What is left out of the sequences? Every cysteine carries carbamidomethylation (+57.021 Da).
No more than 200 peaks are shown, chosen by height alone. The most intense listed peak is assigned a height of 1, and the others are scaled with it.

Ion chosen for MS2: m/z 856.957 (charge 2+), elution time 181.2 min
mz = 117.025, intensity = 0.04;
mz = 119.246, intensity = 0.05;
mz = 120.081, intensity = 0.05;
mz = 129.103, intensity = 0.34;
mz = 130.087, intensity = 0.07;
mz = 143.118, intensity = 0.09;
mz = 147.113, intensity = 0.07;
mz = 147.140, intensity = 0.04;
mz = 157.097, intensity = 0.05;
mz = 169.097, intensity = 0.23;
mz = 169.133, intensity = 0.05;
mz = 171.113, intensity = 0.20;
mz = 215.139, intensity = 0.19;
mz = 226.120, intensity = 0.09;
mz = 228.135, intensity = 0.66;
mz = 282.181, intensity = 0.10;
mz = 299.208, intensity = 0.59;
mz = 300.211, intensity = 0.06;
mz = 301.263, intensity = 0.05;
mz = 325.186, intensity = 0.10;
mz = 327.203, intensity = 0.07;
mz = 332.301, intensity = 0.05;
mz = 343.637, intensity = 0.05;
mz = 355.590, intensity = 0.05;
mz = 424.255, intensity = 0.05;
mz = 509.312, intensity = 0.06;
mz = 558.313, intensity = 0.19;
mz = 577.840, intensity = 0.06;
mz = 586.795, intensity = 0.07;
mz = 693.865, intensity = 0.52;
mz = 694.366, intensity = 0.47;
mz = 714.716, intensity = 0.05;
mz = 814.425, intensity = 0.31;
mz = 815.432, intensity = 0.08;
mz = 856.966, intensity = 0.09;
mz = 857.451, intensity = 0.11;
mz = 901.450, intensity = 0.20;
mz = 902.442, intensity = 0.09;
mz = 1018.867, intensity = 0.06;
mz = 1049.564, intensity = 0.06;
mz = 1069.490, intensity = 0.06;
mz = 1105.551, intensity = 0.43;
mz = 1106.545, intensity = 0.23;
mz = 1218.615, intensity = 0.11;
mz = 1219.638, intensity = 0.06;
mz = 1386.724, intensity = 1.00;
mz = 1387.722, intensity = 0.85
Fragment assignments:
  215.139 y2 +PV
  814.425 y7
  901.450 y8 +S
  1105.551 y10 +GF
  1386.724 y13 +PAL
  693.865 y13^2+
  171.113 b2 +AV
  228.135 b3 +G
  327.203 b4 +V
  424.255 b5 +P
  143.118 a2
  299.208 a4
  856.966 parent^2+
  129.103 int(VG-28)
  157.097 int(VG)
  169.097 int(PA)
  282.181 int(PAL)
  325.186 int(GVPA)
  120.081 imm F
  300.211 a4 13C
  694.366 y13^2+ 13C
  815.432 y7 13C
  1106.545 y10 13C
  1387.722 y13 13C
Proposed sequence: AVGVPALGFSPMNRTPV (highly likely, 90%)
Mods: none | Molecular formula: C77H125N21O21S | Intensity explained: 81% | Source protein: Aminoacylase-1 (ACY1, Q03154) | Protein's organism: Homo sapiens | Precursor neutral mass: 1711.899 Da

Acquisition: This one is from Homo sapiens. Peptides were fragmented with HCD.